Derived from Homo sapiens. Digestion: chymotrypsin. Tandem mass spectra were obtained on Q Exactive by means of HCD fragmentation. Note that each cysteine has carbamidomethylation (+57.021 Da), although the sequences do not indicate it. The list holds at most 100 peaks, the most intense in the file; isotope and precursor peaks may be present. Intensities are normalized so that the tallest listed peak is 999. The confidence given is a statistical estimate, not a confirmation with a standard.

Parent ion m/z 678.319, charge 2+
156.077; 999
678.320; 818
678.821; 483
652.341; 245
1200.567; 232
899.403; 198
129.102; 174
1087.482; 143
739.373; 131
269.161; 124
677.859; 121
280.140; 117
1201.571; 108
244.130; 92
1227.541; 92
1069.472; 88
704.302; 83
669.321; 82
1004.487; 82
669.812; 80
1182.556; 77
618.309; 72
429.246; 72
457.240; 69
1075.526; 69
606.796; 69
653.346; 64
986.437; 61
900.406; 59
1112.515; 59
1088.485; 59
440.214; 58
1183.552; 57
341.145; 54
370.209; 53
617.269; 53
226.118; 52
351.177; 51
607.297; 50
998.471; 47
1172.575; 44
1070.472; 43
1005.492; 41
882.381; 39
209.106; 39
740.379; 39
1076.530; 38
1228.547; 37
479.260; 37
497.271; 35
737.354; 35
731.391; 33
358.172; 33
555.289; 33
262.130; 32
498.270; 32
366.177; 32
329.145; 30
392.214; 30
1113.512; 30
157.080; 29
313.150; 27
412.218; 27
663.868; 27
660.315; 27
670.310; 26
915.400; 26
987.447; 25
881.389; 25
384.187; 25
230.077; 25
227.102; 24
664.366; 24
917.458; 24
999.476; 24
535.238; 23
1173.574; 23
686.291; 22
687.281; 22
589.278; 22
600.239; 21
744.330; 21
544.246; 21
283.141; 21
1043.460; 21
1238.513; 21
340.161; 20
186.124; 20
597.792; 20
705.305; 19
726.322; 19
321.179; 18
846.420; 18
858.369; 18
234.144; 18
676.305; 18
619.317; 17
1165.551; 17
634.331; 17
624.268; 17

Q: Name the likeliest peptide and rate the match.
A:
  KDNVCSPGGATIH - very strong

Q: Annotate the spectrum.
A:
156.077	y1
678.320	parent^2
678.821	parent^2 13C
652.341	y7
1200.567	b12
899.403	y9
1087.482	b11
739.373	y8
269.161	y2
1201.571	b12 13C
244.130	b2
1227.541	y12
1069.472	b11-H2O
704.302	b6
669.321	parent-H2O^2
669.812	parent-NH3^2
1182.556	b12-H2O
429.246	a4
457.240	b4
653.346	y7 13C
986.437	b10
900.406	y9 13C
1112.515	y11
1088.485	b11 13C
440.214	b4-NH3
1183.552	b12-H2O 13C
341.145	b3-NH3
370.209	y3
617.269	b5
226.118	b2-H2O
998.471	y10
1172.575	a12
1070.472	b11-H2O 13C
740.379	y8 13C
1228.547	y12 13C
497.271	PGGATI internal
358.172	b3
555.289	y6
329.145	DNV internal
1113.512	y11 13C
157.080	y1 13C
670.310	parent-NH3^2 13C
915.400	b9
987.447	b10 13C
881.389	y9-H2O
384.187	PGGAT internal
230.077	DN internal
227.102	b2-NH3
999.476	y10 13C
535.238	b11-H2O^2
1173.574	a12 13C
686.291	b6-H2O
687.281	b6-NH3
589.278	a5
600.239	b5-NH3
544.246	b11^2
283.141	PGGA internal
340.161	b3-H2O
705.305	b6 13C
858.369	b8
676.305	a6
634.331	y7-H2O